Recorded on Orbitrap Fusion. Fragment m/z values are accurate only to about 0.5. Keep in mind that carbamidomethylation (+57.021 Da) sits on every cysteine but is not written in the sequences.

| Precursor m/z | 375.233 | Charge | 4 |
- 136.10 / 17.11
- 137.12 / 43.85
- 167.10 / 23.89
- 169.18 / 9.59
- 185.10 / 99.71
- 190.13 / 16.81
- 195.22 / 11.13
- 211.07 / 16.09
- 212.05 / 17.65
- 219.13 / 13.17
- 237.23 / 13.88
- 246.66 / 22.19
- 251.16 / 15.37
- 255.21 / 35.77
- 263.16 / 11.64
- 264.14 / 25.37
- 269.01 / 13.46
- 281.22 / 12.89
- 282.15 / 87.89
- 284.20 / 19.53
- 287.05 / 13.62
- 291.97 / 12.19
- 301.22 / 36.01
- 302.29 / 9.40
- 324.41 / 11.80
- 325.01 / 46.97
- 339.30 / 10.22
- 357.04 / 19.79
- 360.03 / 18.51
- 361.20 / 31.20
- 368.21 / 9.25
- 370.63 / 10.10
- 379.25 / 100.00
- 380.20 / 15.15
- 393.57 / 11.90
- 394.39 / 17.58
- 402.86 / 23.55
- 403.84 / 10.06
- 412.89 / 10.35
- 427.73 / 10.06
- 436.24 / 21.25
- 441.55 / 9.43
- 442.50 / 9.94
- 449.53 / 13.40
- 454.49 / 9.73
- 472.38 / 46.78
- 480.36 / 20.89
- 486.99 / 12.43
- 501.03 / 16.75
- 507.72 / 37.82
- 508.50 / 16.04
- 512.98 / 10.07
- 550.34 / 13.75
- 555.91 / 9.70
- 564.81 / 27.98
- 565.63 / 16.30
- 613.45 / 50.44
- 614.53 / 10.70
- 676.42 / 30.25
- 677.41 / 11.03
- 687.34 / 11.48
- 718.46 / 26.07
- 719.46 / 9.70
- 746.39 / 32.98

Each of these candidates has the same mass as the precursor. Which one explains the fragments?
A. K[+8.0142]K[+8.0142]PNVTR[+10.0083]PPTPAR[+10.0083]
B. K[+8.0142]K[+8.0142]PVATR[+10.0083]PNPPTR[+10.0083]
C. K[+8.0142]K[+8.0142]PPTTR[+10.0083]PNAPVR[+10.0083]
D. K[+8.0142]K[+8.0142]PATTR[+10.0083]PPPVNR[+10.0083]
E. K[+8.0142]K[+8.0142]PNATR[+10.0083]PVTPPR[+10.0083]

E = K[+8.0142]K[+8.0142]PNATR[+10.0083]PVTPPR[+10.0083].

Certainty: 99%
Peak identities:
- 379.25: y3
- 185.10: y1
- 282.15: y2
- 613.45: y11^2
- 472.38: y8^2
- 137.12: b2^2
- 507.72: y9^2
- 255.21: b2-18
- 361.20: y3-18
- 676.42: y6
- 564.81: y10^2
- 264.14: y2-18
- 167.10: y1-18
- 480.36: y4
- 380.20: y3 iso1
- 677.41: y6 iso1